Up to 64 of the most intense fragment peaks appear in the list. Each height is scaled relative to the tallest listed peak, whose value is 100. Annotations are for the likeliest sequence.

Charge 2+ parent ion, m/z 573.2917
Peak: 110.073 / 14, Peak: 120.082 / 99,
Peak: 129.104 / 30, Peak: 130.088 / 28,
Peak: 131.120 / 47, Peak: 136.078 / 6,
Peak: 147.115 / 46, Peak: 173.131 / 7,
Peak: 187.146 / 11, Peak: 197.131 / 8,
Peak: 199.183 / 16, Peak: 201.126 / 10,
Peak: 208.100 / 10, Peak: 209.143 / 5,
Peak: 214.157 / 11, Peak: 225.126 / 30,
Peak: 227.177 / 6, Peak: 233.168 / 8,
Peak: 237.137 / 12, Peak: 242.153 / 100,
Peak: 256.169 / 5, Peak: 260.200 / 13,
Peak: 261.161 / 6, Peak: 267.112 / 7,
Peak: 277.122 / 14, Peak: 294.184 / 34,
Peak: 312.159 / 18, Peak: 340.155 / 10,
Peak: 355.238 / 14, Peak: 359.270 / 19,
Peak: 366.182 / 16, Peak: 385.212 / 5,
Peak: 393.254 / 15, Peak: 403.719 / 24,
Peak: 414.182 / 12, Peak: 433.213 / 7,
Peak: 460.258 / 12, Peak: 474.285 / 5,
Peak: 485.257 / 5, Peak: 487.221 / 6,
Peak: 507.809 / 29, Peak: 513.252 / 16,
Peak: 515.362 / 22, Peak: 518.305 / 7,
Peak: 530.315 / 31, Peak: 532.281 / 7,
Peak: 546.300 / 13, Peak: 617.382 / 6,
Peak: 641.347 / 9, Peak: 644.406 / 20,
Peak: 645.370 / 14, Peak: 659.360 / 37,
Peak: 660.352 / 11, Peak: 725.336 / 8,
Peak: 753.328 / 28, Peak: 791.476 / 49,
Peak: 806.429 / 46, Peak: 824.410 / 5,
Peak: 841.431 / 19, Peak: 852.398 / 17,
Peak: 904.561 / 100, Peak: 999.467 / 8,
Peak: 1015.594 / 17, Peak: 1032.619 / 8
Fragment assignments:
  147.115 y1 +K
  294.184 y2 +F
  393.254 y3 +V
  530.315 y4 +H
  659.360 y5 +E
  806.429 y6 +F
  403.719 y6 2+
  460.258 y7 2+ +I
  340.155 b3 +[-17.0265]-QDI
  487.221 b4 +F
  753.328 b6 +EH
  852.398 b7 +V
  999.467 b8 +F
  129.104 y1-H2O
  130.088 y1-NH3
  641.347 y5-H2O
  312.159 a3
  725.336 a6
  366.182 internal EHV
  414.182 internal FEH
  513.252 internal FEHV
  110.073 imm. H
  120.082 imm. F
Best hit: [-17.0265]-QDIFEHVFK - very strong, 99%
Elemental formula: C55H76N12O15
Precursor error: +11.8 ppm
Share of listed intensity explained: 44%
Bonds covered: 7 of 8
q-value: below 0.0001
Neutral mass: 1144.569 Da
Order not shown by the fragments: Q1-D2

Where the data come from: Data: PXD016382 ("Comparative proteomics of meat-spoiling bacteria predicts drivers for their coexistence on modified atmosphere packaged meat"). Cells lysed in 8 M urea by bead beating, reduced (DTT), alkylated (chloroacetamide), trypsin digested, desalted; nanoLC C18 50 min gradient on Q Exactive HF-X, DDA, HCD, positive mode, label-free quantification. The sample: material: bacterial cells; medium: meat simulation medium; time: exponential growth phase. Proteins were cut into peptides with trypsin. Run on Q Exactive HF-X, fragmented with HCD.